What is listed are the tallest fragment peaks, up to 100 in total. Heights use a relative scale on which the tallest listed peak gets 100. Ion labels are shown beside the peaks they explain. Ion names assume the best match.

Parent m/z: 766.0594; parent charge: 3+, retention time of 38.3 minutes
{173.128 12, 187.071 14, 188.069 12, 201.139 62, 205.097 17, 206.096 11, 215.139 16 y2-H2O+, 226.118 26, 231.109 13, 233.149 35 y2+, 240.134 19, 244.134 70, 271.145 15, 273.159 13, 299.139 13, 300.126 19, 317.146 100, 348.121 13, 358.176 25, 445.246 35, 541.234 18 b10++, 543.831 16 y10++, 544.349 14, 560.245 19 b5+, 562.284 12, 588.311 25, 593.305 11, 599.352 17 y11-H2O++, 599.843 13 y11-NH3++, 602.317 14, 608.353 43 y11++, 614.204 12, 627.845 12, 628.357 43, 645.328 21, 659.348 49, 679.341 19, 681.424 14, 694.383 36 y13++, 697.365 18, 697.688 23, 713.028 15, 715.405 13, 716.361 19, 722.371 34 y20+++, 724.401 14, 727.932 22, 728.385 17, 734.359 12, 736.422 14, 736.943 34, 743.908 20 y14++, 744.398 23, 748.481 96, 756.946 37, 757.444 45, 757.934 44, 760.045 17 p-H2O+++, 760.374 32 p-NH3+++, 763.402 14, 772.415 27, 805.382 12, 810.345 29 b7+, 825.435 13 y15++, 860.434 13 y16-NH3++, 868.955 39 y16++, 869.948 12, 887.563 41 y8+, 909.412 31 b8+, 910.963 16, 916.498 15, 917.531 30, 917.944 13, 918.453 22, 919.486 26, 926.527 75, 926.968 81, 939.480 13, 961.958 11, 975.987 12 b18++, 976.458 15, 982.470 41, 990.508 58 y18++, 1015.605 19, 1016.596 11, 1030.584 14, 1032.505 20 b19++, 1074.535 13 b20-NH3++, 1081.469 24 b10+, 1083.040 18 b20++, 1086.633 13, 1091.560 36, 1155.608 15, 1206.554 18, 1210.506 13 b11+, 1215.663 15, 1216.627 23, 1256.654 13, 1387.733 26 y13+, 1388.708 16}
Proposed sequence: MGQKDSYVGDEAQSKRGILTL
Match confidence: 99%
Mods: none
Molecular formula: C97H162N28O34S
Theoretical neutral mass: 2295.1529 Da
Precursor mass error: +1.5 ppm
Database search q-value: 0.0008
Observed mass: 2295.156 Da

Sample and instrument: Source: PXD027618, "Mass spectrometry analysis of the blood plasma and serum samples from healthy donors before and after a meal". The sample is from Homo sapiens. Sample conditions: material: blood serum; clinical group: healthy; extract: endogenous peptides (below 10 kDa ultrafiltrate, C18 desalted). A protease was not used on the sample before the peptides were measured. Analysis was carried out on Q Exactive HF.